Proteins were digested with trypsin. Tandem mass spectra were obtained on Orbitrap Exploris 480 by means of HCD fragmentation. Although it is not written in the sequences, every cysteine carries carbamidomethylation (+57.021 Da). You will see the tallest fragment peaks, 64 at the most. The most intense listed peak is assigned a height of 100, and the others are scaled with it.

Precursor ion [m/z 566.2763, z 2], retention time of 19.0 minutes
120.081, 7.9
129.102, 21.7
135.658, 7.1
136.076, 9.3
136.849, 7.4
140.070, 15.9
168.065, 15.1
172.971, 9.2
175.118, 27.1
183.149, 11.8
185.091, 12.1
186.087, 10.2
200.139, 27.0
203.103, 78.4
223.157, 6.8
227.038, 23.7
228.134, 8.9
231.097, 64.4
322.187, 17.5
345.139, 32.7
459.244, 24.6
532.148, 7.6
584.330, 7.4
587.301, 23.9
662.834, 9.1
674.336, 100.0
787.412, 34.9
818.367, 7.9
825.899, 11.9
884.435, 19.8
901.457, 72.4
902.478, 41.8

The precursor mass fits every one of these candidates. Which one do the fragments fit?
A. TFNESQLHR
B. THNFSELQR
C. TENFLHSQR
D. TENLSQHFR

Answer: D
b and y ions with a match: 1 for A, 1 for B, 5 for C and 9 for D.

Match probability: 90%
Identified fragments: 120.081 [immonium F] | 175.118 [y1+] | 200.139 [NL-CO internal] | 203.103 [a2+] | 228.134 [NL internal] | 231.097 [b2+] | 322.187 [y2+] | 345.139 [b3+] | 459.244 [y3+] | 587.301 [y4+] | 674.336 [y5+] | 787.412 [y6+] | 884.435 [y7-NH3+] | 901.457 [y7+]